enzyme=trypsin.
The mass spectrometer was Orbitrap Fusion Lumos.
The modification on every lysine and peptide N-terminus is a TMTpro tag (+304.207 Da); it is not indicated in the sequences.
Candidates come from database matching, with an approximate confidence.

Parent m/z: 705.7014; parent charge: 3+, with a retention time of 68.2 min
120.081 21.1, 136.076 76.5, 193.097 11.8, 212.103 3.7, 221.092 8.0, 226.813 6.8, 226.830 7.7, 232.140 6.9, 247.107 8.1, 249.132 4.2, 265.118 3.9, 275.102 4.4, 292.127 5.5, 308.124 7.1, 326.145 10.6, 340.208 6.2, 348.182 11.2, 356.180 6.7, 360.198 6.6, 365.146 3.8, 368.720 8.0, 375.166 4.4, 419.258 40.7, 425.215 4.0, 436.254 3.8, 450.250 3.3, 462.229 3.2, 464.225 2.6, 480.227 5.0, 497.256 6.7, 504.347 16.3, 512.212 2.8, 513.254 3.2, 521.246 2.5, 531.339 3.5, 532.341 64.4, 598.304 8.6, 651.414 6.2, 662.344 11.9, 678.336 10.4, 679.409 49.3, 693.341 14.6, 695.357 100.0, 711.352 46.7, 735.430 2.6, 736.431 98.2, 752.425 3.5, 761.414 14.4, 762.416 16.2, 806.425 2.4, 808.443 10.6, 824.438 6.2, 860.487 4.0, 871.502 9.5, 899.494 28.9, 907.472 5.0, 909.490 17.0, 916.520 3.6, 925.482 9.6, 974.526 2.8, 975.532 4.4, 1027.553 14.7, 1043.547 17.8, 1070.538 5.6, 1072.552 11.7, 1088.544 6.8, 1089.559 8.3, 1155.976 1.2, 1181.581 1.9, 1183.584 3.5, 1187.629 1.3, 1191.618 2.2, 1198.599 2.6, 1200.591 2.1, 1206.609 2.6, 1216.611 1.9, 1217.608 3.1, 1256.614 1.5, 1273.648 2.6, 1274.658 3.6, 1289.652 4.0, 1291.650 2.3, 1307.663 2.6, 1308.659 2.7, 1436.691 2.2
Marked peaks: no ion series assigned
Assignment: none found
Observed mass: 2114.082 Da